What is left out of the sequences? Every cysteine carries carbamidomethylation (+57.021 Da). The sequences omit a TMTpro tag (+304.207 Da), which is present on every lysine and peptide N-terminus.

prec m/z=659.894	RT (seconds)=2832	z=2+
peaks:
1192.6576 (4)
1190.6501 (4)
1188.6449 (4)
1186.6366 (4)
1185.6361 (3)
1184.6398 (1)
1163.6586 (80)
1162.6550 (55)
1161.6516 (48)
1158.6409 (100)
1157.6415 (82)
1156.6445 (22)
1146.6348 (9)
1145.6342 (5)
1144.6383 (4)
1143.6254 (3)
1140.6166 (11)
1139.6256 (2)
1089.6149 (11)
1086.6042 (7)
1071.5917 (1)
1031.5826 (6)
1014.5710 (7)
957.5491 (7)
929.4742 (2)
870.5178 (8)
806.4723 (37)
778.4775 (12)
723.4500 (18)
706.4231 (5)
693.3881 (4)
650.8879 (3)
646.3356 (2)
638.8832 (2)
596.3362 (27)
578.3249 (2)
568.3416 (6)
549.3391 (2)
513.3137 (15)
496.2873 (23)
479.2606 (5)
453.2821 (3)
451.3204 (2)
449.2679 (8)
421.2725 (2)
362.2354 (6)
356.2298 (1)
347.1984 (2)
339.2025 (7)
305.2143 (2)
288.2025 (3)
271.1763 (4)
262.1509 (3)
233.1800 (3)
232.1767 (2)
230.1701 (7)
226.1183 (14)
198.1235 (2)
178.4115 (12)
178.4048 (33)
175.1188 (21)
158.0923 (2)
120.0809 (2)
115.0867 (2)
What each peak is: 806.4723 b5+, 596.3362 b3+, 496.2873 y4-NH3+, 175.1188 y1+, 723.4500 y6+, 513.3137 y4+, 778.4775 a5+, 449.2679 b2+, 870.5178 y7+, 957.5491 y8+, 339.2025 internal-LPQ, 362.2354 b1+, 568.3416 a3+, 1031.5826 b7+, 706.4231 y6-NH3+, 271.1763 y2-NH3+, 693.3881 b4+, 288.2025 y2+, 650.8879 prec-H2O++, 578.3249 b3-H2O+, 158.0923 y1-NH3+, 305.2143 tag ion, 421.2725 a2+, 549.3391 internal-PLPQL, 120.0809 Imm-F
Proposed peptides:
#1 GSFPLPQLR, probability 99%
Molecular formula: C55[13C]7H100N14[15N]2O15
Calculated mass: 1317.7730 Da
Share of listed intensity explained: 29%
Cleavages seen: 7 of 8
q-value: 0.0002
From protein: Protein PRRC2B (PRRC2B, Q5JSZ5)
Location: 301-309
Observed mass: 1317.773 Da
Order not shown by the fragments: P6-Q7

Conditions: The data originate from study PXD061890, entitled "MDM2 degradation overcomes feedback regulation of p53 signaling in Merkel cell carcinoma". The sample under study is from Homo sapiens. Enzyme used for proteolysis: trypsin. Run on Orbitrap Fusion Lumos, fragmented with HCD.